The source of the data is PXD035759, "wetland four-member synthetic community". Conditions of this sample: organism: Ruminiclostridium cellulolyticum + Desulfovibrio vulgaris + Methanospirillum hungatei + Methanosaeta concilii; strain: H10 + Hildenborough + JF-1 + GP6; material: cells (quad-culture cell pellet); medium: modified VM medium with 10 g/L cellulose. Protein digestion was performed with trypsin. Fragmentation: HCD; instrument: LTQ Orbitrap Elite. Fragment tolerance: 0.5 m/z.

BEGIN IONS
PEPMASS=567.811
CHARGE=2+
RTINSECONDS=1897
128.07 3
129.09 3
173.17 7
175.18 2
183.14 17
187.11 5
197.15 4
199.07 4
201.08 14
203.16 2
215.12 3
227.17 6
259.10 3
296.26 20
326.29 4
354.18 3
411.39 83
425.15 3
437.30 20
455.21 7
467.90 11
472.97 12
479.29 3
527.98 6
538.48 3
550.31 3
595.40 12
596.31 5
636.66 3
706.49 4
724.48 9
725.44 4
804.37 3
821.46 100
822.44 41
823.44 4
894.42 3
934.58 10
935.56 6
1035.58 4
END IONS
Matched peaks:
173.17 → a2
175.18 → y1
183.14 → b2-H2O
201.08 → b2
296.26 → b3-H2O
411.39 → b4 or y7++
425.15 → y3
467.90 → y8++
538.48 → y4
595.40 → y5
596.31 → y5 iso1
706.49 → y6-H2O
724.48 → y6
725.44 → y6 iso1
804.37 → y7-NH3
821.46 → y7
822.44 → y7 iso1
934.58 → y8
935.56 → y8 iso1
1035.58 → y9
Proposed peptides:
* VTIPEGLSYR: 99%
Modified residues: none
Calculated mass: 1133.6081 Da
Share of listed intensity explained: 78%
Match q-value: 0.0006
Source protein: Endolytic murein transglycosylase (mltG, B8I200)
Residues: 189-198
Taxon: Ruminiclostridium cellulolyticum
Observed mass: 1133.607 Da